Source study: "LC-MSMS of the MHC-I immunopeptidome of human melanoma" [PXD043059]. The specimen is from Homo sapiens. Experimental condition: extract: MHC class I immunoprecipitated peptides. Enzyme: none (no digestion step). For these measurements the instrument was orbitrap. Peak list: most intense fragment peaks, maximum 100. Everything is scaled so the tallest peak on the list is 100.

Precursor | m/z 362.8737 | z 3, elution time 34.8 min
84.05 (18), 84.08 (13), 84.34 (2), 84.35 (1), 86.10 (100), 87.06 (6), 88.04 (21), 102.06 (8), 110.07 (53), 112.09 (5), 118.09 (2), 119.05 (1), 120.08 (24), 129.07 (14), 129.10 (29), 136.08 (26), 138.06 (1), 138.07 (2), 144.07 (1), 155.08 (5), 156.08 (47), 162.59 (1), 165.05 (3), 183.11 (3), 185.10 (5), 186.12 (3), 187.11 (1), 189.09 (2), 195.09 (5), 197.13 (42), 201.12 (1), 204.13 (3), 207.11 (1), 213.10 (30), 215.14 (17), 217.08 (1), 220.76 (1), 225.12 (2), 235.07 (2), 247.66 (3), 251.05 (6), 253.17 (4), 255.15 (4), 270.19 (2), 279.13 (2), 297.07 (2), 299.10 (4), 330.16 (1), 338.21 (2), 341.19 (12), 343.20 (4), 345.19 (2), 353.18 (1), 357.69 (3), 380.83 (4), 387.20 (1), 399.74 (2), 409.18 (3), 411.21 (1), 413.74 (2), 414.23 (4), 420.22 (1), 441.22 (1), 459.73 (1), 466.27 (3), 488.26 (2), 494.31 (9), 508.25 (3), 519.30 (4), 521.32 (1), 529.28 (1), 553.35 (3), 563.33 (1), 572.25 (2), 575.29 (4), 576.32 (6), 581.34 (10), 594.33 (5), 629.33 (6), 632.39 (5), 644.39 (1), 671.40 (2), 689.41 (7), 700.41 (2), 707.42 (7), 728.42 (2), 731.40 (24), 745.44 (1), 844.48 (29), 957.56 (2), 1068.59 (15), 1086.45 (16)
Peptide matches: {"EIIRSFKGH": "99%"}
Chemical formula: C49H79N15O13
Monoisotopic mass: 1085.5982 Da
Mass error: +1.0 ppm
Matched intensity: 60%
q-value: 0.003
Measured neutral mass: 1085.599 Da
Interpreted peaks: 84.05 -> imm. E-H2O, 84.08 -> imm. K-NH3, 86.10 -> imm. L/I, 102.06 -> a1, 110.07 -> imm. H, 112.09 -> imm. R-NH3, 120.08 -> imm. F, 138.07 -> y1-H2O, 156.08 -> y1, 162.59 -> y3-NH3²⁺, 186.12 -> int. KG, 195.09 -> y2-H2O, 213.10 -> y2, 215.14 -> a2, 225.12 -> b2-H2O, 247.66 -> b4-H2O²⁺, 270.19 -> int. IR, 338.21 -> b3-H2O, 341.19 -> y3, 357.69 -> y6-NH3²⁺, 413.74 -> y7-H2O²⁺, 414.23 -> y7-NH3²⁺, 420.22 -> int. SFKG, 466.27 -> b8²⁺, 488.26 -> y4, 494.31 -> b4-H2O, 519.30 -> int. RSFK, 575.29 -> y5, 581.34 -> b5-H2O, 728.42 -> b6-H2O, 731.40 -> y6, 844.48 -> y7, 957.56 -> y8